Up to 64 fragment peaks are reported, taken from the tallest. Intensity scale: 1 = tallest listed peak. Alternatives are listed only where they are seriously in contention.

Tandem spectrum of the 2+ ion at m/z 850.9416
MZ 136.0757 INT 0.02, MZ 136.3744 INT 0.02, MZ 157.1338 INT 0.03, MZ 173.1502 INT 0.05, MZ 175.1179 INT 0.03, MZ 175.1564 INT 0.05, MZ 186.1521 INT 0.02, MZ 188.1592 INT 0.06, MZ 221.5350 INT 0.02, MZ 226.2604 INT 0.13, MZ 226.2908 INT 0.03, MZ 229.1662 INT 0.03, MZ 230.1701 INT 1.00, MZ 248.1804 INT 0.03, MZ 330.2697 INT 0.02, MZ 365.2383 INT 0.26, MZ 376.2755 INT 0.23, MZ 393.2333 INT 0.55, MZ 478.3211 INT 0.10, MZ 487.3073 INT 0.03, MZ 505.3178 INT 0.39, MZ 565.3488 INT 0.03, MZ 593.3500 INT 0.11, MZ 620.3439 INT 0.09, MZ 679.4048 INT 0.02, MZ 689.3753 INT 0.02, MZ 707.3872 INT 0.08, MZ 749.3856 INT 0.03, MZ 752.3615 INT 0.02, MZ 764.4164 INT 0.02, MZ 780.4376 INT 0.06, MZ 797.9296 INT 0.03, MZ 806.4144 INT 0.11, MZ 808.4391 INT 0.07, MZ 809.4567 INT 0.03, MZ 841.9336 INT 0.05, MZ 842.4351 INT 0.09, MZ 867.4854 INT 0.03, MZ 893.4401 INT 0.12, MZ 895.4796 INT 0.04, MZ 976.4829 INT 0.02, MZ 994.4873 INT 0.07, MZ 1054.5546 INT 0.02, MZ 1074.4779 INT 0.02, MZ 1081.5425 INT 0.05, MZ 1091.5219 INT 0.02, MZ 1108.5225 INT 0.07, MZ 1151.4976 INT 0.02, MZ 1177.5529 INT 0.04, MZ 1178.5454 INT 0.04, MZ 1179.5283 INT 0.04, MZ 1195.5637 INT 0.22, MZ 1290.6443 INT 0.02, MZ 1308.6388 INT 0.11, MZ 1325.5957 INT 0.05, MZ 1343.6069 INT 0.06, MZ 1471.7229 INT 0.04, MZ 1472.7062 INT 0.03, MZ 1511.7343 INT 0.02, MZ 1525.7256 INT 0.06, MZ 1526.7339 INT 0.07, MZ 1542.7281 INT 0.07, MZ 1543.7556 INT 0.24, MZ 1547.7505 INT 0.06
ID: (tmt)-YISNTSGEDEK(tmt), probability 99%
Modifications: a TMT 6/10/11-plex tag on the N-terminus and a TMT 6/10/11-plex tag on K11
Molecular formula: C67[13C]8H119N15[15N]2O27
Theoretical neutral mass: 1699.8670 Da
Share of listed intensity explained: 74%
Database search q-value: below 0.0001
Source protein: Dystonin (DST, Q03001)
Species: Homo sapiens
Measured neutral mass: 1699.869 Da
Order not fixed by the main ion series: none
Marked peaks: imm Y (136.0757), whole tag (230.1701), a1 (365.2383), y1 (376.2755), b1 (393.2333), a2 (478.3211), y2-18 (487.3073), y2 (505.3178), a3 (565.3488), b3 (593.3500), y3 (620.3439), b4-18 (689.3753), b4 (707.3872), y4 (749.3856), y5 (806.4144), b5 (808.4391), precursor-18(2+) (841.9336), precursor-17(2+) (842.4351), y6 (893.4401), b6 (895.4796), y7-18 (976.4829), y7 (994.4873), b8 (1081.5425), y8 (1108.5225), y9-18 (1177.5529), b9-18 (1178.5454), b9-17 (1179.5283), y9 (1195.5637), y10-18 (1290.6443), y10 (1308.6388), b10 (1325.5957)

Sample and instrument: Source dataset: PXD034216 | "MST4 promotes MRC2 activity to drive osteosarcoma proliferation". Sample origin: Homo sapiens. Conditions of this sample: strain: SaOS-2; material: osteosarcoma cells; tmt mix: MST4 overexpression and empty vector control, three replicates each. Enzyme used for proteolysis: trypsin. Data were collected with HCD fragmentation on Orbitrap Fusion.